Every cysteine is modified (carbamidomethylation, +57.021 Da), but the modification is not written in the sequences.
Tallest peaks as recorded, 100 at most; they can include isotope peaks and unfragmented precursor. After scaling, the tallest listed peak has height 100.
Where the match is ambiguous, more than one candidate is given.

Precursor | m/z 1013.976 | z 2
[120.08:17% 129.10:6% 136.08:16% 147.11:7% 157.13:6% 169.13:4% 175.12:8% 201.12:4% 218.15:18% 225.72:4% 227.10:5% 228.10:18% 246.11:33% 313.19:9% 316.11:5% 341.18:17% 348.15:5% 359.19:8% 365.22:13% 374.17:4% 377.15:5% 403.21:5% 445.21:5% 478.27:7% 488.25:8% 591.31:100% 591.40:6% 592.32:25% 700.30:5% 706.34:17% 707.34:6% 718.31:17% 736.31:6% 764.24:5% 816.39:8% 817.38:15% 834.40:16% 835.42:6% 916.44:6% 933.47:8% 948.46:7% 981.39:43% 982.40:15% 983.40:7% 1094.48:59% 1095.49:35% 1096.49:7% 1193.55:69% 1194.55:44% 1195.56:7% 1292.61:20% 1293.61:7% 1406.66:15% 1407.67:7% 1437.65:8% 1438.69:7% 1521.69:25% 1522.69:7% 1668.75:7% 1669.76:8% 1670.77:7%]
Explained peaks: 147.11 is y1, 218.15 is y2, 365.22 is y3, 591.31 is y5, 706.34 is y6, 981.39 is y8, 1094.48 is y9, 1193.55 is y10, 1292.61 is y11, 1406.66 is y12, 1521.69 is y13, 1668.75 is y14, 246.11 is b3, 359.19 is b4, 834.40 is b8, 933.47 is b9, 129.10 is y1-H2O, 201.12 is y2-NH3, 228.10 is b3-H2O, 341.18 is b4-H2O, 488.25 is b5-H2O, 718.31 is b7-NH3, 816.39 is b8-H2O, 817.38 is b8-NH3, 916.44 is b9-NH3, 227.10 is internal PE, 313.19 is internal NVV, 348.15 is internal EFA, 374.17 is internal PEF, 377.15 is internal FDN, 120.08 is imm. F, 592.32 is y5 M+1, 707.34 is y6 M+1, 982.40 is y8 M+1, 983.40 is y8 M+2, 1095.49 is y9 M+1, 1096.49 is y9 M+2, 1194.55 is y10 M+1, 1195.56 is y10 M+2, 1293.61 is y11 M+1, 1407.67 is y12 M+1, 1522.69 is y13 M+1, 1669.76 is y14 M+1, 1670.77 is y14 M+2
Interpretation: SGTLFDNVVICDDPEFAK (firm, 99%)
Mods: only the fixed ones
Elemental formula: C89H135N21O31S
Monoisotopic mass: 2025.9354 Da
Backbone bonds with an ion: 13 of 17
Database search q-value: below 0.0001
Organism: Solanum lycopersicum

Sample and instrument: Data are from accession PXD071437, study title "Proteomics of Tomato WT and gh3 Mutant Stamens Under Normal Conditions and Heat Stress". The material is from Solanum lycopersicum. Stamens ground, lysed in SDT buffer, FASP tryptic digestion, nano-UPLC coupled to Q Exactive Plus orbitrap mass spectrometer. The digesting enzyme was trypsin.